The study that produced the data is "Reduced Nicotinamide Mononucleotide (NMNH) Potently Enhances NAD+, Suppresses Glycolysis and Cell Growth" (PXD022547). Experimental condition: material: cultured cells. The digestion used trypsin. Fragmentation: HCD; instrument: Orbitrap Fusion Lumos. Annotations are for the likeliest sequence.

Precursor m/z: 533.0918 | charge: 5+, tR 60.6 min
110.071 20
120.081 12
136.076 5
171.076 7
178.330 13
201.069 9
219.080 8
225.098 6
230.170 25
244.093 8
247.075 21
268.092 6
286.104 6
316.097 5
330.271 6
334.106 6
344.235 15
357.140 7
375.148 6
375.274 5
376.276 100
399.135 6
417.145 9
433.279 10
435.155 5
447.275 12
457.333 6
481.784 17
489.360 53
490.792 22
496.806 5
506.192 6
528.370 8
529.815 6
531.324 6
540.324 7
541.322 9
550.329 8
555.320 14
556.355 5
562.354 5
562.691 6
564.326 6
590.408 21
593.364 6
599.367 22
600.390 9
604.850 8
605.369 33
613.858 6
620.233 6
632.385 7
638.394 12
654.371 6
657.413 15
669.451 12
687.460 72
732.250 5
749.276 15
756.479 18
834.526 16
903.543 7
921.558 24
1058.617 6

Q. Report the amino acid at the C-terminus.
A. Lysine, i.e. K.

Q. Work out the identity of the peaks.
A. y1 at 376.28 | y4 at 687.46 | y2 at 489.36 | y12+++ at 605.37 | whole tag at 230.17 | y6 at 921.56 | b2 at 247.08 | y3 at 590.41 | H immonium at 110.07 | y5 at 834.53 | int. EAVK(+229.16) at 657.41 | y4++ at 344.24 | b7 at 749.28 | y4-H2O at 669.45 | y13+++ at 638.39 | F immonium at 120.08 | b4-H2O at 417.15 | int. NE at 244.09 | int. AVK(+229.16) at 528.37 | a2 at 219.08 | y6-H2O at 903.54 | y11+++ isotope at 562.69 | y7 at 1058.62 | int. VK(+229.16) at 457.33 | b5 at 506.19 | b6 at 620.23 | b3 at 334.11 | int. DSTA at 375.15 | y7++ at 529.82 | int. HS at 225.10 | b4 at 435.16 | b3-H2O at 316.10 | y11+++ at 562.35 | b7-NH3 at 732.25

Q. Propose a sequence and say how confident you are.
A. MDSTANEVEAVK(+229.16)VHSFPTLK(+229.16)
Reliability: firm

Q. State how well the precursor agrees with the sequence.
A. Calculation gives m/z 533.0923, hence an error of -0.9 ppm.

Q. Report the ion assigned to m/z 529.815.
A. Peak at m/z 529.815, assigned y7++: the last 7 residues (HSFPTLK), charge 2+.

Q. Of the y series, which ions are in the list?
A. y1, y2, y3, y4, y5, y6, y7, y11, y12 and y13.